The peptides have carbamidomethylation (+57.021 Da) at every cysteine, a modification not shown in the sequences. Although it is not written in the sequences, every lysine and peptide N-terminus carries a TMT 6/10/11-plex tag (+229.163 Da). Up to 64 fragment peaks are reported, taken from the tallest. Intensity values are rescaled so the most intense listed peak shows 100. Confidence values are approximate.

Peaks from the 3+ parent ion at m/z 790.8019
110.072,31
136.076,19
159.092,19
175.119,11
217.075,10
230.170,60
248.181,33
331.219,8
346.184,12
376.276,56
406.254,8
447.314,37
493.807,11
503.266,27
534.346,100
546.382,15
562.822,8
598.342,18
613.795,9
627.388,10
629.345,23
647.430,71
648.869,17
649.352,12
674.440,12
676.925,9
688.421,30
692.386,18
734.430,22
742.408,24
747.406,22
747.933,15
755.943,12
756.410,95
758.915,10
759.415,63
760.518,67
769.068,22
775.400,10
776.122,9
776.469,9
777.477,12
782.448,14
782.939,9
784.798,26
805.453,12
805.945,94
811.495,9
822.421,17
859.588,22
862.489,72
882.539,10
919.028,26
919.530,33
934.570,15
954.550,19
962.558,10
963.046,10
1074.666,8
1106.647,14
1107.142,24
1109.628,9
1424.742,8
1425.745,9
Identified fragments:
m/z 534.35: y_3
m/z 756.41: b_10^2
m/z 805.95: b_11^2
m/z 862.49: b_12^2
m/z 647.43: y_4
m/z 760.52: y_5
m/z 230.17: cleaved tag
m/z 376.28: y_1
m/z 447.31: y_2
m/z 919.53: b_13^2+i
m/z 503.27: b_3
m/z 919.03: b_13^2
m/z 784.80: precursor-H2O^3
m/z 747.41: b_10-H2O^2
m/z 859.59: y_6
m/z 136.08: imm. Y
m/z 692.39: b_9^2
m/z 598.34: b_7^2
m/z 648.87: b_8^2
m/z 934.57: y_13^2
m/z 755.94: y_12^2
m/z 962.56: b_14^2
m/z 562.82: b_6^2
m/z 1074.67: y_8
m/z 331.22: b_1
Likeliest peptide: TGDKYTATSQVLLSAK
Confidence in the match: firm
Chemical formula: C97[13C]12H183N22[15N]3O32
Theoretical neutral mass: 2369.3775 Da
Precursor mass error: +2.7 ppm
Explained intensity: 60%
Cleavages seen: 13 of 15

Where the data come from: This one is from Rattus norvegicus. The sample was digested using trypsin. The instrument in this experiment was Q Exactive HF; ions were fragmented by HCD.